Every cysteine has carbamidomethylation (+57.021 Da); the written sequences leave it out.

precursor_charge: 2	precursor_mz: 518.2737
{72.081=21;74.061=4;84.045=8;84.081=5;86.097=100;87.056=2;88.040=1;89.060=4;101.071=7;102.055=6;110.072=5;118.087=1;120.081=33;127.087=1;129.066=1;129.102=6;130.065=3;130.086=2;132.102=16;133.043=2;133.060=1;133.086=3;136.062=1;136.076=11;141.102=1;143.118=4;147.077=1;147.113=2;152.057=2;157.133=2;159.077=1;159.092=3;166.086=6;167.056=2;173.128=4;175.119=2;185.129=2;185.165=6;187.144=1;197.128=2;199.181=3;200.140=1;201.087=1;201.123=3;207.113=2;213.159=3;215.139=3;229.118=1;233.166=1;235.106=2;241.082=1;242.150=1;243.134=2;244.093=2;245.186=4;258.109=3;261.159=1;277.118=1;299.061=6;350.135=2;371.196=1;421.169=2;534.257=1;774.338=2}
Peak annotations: 132.102 = y1; 245.186 = y2; 235.106 = b2; 350.135 = b3; 421.169 = b4; 534.257 = b5; 207.113 = a2; 157.133 = internal AL-CO; 185.129 = internal AL; 215.139 = internal EI-CO; 242.150 = internal LQ; 243.134 = internal EI; 258.109 = internal QE; 84.045 = E-H2O immonium; 86.097 = L/I immonium; 88.040 = D immonium; 101.071 = Q immonium; 102.055 = E immonium; 136.076 = Y immonium
Top hit: YADALQEII (possible)
Observed mass: 1034.533 Da

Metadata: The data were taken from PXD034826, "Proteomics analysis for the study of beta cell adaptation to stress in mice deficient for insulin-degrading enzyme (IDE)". Sample: Mus musculus. Recorded for this sample: strain: NOD; material: pancreatic islets. Proteins were proteolysed with trypsin. Spectra were acquired on timsTOF. Fragment peaks have been charge-reduced to 1+ wherever their charge could be determined.